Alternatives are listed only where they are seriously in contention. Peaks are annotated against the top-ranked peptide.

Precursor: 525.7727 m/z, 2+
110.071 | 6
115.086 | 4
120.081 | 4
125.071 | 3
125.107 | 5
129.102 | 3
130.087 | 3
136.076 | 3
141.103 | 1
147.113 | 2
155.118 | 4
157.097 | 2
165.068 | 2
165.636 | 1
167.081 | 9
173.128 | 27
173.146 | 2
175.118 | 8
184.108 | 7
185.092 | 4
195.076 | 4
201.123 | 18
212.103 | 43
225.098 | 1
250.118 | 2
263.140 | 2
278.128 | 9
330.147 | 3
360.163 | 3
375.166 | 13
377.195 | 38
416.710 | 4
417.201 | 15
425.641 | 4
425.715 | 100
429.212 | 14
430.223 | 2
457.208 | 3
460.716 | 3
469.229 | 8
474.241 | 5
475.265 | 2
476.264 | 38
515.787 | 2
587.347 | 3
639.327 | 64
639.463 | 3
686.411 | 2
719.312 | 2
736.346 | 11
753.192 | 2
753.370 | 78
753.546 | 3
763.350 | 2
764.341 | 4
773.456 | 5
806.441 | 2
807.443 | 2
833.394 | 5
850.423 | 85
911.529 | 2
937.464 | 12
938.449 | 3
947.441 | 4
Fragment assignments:
Y immonium 136.076
internal SP-28 157.097
internal SP-18 167.081
a2 173.128
y1 175.118
internal PN-28 184.108
internal SP 185.092
b2 201.123
internal PN 212.103
internal YV 263.140
y2 278.128
internal PNY 375.166
y3 377.195
y7-17^2+ 417.201
y7^2+ 425.715
y8-17^2+ 460.716
y8^2+ 469.229
y4 476.264
y5 639.327
y6-17 736.346
y6 753.370
y7-17 833.394
y7 850.423
Shortlist:
#1 LSPNYVVCR - 0.99
Bonds covered: 8 of 8; Precursor neutral mass: 1049.531 Da; Order not fixed by the main ion series: none

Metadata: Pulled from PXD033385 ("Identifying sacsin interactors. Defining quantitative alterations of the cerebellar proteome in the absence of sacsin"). Organisms in this study: Homo sapiens and Mus musculus. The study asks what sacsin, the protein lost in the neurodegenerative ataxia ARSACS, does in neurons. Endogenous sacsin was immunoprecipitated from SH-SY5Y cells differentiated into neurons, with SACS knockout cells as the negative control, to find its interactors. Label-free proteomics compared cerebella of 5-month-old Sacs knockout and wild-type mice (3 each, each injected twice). Experimental condition: strain: C57BL/6; material: cerebellum; genotype: wild type; extract: whole tissue lysate (8 M urea); method: Orbitrap Exploris 480. The proteins had been digested by trypsin. Fragmentation technique: HCD.